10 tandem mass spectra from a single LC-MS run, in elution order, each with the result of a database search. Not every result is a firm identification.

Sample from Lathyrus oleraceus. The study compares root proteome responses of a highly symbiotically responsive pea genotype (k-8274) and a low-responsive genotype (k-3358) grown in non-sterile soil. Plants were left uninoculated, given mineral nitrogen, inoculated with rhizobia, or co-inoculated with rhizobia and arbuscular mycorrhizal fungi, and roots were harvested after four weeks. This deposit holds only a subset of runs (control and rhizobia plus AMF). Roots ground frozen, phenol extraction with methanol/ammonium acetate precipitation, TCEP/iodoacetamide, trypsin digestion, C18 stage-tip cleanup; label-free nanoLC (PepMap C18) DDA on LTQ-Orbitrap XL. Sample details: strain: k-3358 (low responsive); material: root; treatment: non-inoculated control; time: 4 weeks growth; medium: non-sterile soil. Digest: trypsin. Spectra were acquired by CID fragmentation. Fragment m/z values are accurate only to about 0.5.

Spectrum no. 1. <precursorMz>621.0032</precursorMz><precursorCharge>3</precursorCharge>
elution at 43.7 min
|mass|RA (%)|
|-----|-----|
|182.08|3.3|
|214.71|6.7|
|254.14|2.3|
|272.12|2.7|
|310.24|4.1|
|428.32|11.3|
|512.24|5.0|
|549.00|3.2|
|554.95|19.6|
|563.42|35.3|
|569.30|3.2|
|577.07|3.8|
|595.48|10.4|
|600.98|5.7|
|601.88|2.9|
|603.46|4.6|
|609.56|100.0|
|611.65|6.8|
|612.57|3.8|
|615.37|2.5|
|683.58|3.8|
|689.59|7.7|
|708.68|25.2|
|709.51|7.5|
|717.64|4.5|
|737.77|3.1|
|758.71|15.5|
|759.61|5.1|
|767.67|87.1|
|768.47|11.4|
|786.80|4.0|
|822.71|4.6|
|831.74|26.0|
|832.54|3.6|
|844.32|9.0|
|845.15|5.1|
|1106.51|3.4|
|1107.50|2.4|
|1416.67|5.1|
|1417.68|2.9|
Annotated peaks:
m/z 182.08: b2-H2O
m/z 214.71: y3++
m/z 254.14: y2-H2O
m/z 310.24: b3-H2O
m/z 428.32: y3
m/z 512.24: y15+++
m/z 554.95: y16+++
m/z 563.42: b17+++
m/z 577.07: y11++
m/z 683.58: y13++
m/z 708.68: b15-H2O++
m/z 717.64: b15++
m/z 758.71: y15-H2O++ or y15-NH3++
m/z 767.67: y15++
m/z 831.74: y16++
m/z 844.32: b17++
m/z 1416.67: b15-NH3
m/z 1417.68: b15-NH3 iso1
Interpretation: QAKPAGRPFGGPPGDRPR (prob. 0.90)

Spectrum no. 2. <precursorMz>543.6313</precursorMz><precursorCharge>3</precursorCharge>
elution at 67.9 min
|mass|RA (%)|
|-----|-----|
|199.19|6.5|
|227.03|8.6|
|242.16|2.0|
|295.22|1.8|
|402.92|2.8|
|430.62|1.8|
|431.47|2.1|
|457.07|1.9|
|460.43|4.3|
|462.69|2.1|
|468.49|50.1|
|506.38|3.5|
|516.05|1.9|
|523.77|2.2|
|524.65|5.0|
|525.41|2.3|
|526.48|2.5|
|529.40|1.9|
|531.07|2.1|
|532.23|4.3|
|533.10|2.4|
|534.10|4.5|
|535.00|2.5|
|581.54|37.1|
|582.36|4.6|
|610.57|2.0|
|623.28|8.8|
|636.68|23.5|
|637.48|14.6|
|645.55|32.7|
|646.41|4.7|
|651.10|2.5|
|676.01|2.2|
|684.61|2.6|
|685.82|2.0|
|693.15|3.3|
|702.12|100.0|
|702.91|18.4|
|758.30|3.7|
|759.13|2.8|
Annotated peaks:
m/z 199.19: a2
m/z 227.03: b2
m/z 402.92: y7++
m/z 460.43: y8++
m/z 468.49: y12+++ or b4
m/z 581.54: y10++
m/z 636.68: y11-H2O++ or y11-NH3++
m/z 645.55: y11++
m/z 702.12: y12++
Interpretation: LLIQNQDEMIKAGR (prob. 0.99)

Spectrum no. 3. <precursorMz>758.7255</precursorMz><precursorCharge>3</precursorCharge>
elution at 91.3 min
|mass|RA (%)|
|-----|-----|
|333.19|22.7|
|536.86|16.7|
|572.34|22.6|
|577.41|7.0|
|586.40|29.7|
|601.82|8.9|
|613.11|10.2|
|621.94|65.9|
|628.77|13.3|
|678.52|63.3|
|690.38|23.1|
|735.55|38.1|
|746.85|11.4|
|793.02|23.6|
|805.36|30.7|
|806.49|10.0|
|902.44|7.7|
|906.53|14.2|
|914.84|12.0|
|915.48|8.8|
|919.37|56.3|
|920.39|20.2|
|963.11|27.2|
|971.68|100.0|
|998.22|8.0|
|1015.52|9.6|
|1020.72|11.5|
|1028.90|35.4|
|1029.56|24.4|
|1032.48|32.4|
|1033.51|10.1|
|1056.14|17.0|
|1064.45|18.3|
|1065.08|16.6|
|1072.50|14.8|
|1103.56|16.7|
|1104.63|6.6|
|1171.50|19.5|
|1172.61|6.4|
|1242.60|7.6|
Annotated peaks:
m/z 333.19: y3
m/z 536.86: b10++
m/z 577.41: b11-H2O++
m/z 586.40: b11++
m/z 601.82: y11++
m/z 621.94: b12++
m/z 678.52: b13++
m/z 690.38: y6
m/z 735.55: b14++
m/z 793.02: b15++
m/z 805.36: y7
m/z 806.49: y7 iso1
m/z 902.44: y8-NH3
m/z 914.84: b17++
m/z 919.37: y8
m/z 920.39: y8 iso1
m/z 971.68: b18++
m/z 1015.52: y9-NH3
m/z 1028.90: b19++
m/z 1032.48: y9
m/z 1033.51: y9 iso1
m/z 1064.45: b20++
m/z 1072.50: b10
m/z 1103.56: y10
m/z 1104.63: y10 iso1
m/z 1171.50: b11
m/z 1172.61: b11 iso1
m/z 1242.60: b12
Interpretation: VATSRDDIDVVAINDPFIDAK (prob. 0.99)

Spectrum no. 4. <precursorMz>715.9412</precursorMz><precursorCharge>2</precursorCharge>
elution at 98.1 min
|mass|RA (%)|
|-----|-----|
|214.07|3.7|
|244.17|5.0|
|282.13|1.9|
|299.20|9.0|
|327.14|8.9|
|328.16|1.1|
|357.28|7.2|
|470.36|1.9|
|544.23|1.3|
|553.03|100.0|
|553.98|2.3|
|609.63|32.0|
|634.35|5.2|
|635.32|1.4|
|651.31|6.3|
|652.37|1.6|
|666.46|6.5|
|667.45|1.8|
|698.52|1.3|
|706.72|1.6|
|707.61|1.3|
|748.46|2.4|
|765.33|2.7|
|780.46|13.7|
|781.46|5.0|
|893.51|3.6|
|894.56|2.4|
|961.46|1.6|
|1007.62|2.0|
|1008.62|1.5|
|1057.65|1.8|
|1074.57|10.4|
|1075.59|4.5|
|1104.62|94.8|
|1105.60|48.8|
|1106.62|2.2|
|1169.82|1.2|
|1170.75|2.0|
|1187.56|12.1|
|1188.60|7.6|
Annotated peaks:
m/z 214.07: b3
m/z 244.17: y2
m/z 299.20: a4
m/z 327.14: b4
m/z 357.28: y3
m/z 470.36: y4
m/z 553.03: y10++
m/z 609.63: y11++
m/z 634.35: b7-NH3
m/z 635.32: b7-NH3 iso1
m/z 651.31: b7
m/z 652.37: b7 iso1
m/z 666.46: y6
m/z 667.45: y6 iso1
m/z 748.46: b8-NH3
m/z 765.33: b8
m/z 780.46: y7
m/z 781.46: y7 iso1
m/z 893.51: y8
m/z 894.56: y8 iso1
m/z 961.46: b10
m/z 1007.62: y9
m/z 1008.62: y9 iso1
m/z 1074.57: b11
m/z 1075.59: b11 iso1
m/z 1104.62: y10
m/z 1105.60: y10 iso1
m/z 1187.56: b12
m/z 1188.60: b12 iso1
Interpretation: GGVLPNINPVLLPK (prob. 0.99)

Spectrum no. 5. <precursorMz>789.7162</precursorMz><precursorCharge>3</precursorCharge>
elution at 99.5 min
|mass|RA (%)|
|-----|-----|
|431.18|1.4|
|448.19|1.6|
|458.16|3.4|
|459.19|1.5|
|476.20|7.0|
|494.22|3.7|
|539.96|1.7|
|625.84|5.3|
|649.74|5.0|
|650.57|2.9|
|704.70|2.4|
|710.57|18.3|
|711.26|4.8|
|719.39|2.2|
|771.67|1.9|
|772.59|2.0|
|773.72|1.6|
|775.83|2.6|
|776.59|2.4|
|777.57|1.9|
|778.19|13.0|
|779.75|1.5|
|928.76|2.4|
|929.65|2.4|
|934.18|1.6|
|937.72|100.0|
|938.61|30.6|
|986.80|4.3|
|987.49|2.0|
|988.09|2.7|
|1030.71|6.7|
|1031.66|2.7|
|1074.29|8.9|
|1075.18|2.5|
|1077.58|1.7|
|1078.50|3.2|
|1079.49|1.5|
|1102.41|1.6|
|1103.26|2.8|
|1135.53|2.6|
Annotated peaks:
m/z 476.20: b5-H2O
m/z 494.22: b5
m/z 710.57: y12-H2O++ or y19-H2O+++
m/z 719.39: y12++
m/z 775.83: y13++
m/z 937.72: y16++
m/z 1030.71: y18++
m/z 1074.29: y19++
Interpretation: YGSSVPLLLMNSFNTHDDTQK (prob. 0.90)

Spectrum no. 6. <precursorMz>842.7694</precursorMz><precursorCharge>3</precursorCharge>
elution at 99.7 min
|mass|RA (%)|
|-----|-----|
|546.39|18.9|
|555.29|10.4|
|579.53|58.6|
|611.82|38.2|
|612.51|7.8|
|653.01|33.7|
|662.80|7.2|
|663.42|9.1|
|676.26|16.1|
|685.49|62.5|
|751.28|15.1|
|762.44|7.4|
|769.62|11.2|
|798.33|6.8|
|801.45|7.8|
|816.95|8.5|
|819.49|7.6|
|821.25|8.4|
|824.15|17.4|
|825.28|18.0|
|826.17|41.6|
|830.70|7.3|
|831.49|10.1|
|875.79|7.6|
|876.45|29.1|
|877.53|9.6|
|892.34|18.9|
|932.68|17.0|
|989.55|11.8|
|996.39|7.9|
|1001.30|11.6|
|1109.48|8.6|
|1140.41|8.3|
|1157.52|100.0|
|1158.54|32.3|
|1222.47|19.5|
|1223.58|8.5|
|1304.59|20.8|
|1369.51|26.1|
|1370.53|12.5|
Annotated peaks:
m/z 555.29: b10++
m/z 579.53: y11++
m/z 611.82: b11++
m/z 653.01: y12++
m/z 663.42: y6
m/z 676.26: b12-H2O++
m/z 685.49: b12++
m/z 751.28: b6
m/z 762.44: y7
m/z 769.62: b14++
m/z 816.95: b15-H2O++ or y15++
m/z 821.25: b7-NH3
m/z 826.17: b15++
m/z 876.45: y8
m/z 877.53: y8 iso1
m/z 932.68: b17++
m/z 989.55: y9 or b18++
m/z 996.39: b9
m/z 1109.48: b10
m/z 1140.41: b21++ or y11-NH3
m/z 1157.52: y11
m/z 1158.54: y11 iso1
m/z 1222.47: b11
m/z 1223.58: b11 iso1
m/z 1304.59: y12
m/z 1369.51: b12
m/z 1370.53: b12 iso1
Interpretation: LYQM(+15.99)QASGTLLFPAINVNDSVTK (prob. 0.90)

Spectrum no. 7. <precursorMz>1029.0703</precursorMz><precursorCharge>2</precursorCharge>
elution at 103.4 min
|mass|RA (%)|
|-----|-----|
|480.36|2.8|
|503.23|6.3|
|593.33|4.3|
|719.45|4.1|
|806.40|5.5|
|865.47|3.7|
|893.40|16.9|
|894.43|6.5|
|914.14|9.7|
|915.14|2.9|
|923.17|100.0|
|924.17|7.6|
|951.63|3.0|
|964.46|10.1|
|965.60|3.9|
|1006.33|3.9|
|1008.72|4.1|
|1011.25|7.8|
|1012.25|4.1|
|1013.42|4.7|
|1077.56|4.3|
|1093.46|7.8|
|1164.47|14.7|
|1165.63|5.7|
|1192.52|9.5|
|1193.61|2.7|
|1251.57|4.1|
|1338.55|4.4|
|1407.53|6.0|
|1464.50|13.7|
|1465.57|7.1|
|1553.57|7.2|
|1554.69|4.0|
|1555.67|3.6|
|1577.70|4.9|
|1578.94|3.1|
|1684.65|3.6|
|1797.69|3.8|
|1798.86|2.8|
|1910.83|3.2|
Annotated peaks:
m/z 480.36: b5
m/z 593.33: b6
m/z 719.45: y6
m/z 806.40: y7
m/z 865.47: b10
m/z 893.40: y8
m/z 894.43: y8 iso1
m/z 914.14: y19-H2O++
m/z 923.17: y19++
m/z 964.46: y9
m/z 965.60: y9 iso1
m/z 1077.56: y10
m/z 1093.46: b12
m/z 1164.47: b13
m/z 1165.63: b13 iso1
m/z 1192.52: y11
m/z 1193.61: y11 iso1
m/z 1251.57: b14
m/z 1338.55: b15
m/z 1407.53: y14
m/z 1464.50: y15
m/z 1465.57: y15 iso1
m/z 1577.70: y16
m/z 1684.65: b18
m/z 1797.69: b19
m/z 1798.86: b19 iso1
m/z 1910.83: b20
Interpretation: VLPGLLGGSADLASSNMTLLK (prob. 0.70); or VLPGLIGGSADLASSNMTLLK (prob. 0.30)

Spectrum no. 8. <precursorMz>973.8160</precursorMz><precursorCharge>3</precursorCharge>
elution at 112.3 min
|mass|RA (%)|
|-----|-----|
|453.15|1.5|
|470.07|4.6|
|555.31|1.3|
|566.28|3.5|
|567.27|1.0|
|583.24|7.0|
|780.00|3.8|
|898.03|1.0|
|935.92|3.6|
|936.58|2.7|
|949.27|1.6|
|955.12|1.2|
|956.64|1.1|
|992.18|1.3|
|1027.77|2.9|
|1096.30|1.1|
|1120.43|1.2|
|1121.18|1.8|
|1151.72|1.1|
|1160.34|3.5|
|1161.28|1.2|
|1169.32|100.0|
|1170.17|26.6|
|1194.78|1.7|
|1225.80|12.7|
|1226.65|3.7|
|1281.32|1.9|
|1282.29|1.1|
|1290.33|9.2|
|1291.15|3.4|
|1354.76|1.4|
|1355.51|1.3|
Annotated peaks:
m/z 470.07: b4
m/z 566.28: b5-NH3
m/z 567.27: b5-NH3 iso1
m/z 583.24: b5
m/z 780.00: y22+++
m/z 935.92: y26+++
m/z 1027.77: y20++
m/z 1160.34: y22-H2O++
m/z 1169.32: y22++
m/z 1225.80: y23++
m/z 1290.33: y24++
Interpretation: NPEEIPWASTGADIIVESTGVFTDKDK (prob. 0.90)

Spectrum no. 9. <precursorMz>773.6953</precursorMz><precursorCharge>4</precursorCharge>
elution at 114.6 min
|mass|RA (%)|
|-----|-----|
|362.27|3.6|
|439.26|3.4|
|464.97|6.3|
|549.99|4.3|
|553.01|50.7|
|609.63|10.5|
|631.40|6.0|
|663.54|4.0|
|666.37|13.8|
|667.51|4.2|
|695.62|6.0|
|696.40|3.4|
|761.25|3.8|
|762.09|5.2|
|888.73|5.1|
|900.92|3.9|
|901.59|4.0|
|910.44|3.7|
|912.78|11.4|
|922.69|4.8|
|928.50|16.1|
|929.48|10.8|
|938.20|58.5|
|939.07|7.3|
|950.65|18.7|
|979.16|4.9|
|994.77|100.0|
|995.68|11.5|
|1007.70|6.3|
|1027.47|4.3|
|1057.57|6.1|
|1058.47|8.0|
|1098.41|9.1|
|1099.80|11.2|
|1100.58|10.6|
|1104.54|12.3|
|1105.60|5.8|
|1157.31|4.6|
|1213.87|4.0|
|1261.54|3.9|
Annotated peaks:
m/z 553.01: y10++
m/z 609.63: y11++
m/z 666.37: y6
m/z 667.51: y6 iso1
m/z 888.73: b18++
m/z 912.78: b27+++
m/z 938.20: b19++
m/z 994.77: b20++
m/z 1007.70: y9
m/z 1099.80: b22++
m/z 1104.54: y10
m/z 1105.60: y10 iso1
m/z 1213.87: b24++
Interpretation: NDEELGKLLAGVTIAHGGVLPNINPVLLPK (prob. 0.90)

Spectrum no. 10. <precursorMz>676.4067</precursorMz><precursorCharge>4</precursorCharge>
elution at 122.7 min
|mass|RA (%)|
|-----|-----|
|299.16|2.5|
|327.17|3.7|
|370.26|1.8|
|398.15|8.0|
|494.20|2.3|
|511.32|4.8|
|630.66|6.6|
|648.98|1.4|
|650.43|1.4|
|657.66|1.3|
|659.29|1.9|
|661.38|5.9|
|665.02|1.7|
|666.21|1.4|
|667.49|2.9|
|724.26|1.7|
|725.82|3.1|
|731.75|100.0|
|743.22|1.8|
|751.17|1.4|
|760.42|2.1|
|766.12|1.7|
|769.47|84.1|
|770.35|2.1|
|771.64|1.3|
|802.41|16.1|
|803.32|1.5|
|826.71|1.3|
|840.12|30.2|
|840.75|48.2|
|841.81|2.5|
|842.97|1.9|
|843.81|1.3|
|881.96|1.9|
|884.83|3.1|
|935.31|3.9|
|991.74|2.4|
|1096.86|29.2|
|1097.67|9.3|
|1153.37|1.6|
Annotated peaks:
m/z 299.16: b3
m/z 398.15: b4
m/z 494.20: b5-NH3
m/z 511.32: b5
m/z 661.38: y18+++
m/z 667.49: b13++
m/z 731.75: b14++ or y20+++
m/z 769.47: y21+++
m/z 802.41: y22+++
m/z 840.12: y23+++
m/z 884.83: y16++
m/z 991.74: y18++
m/z 1096.86: y20++
Interpretation: AINVIPLLTPAVMEKIEAVVQTKPK (prob. 0.90)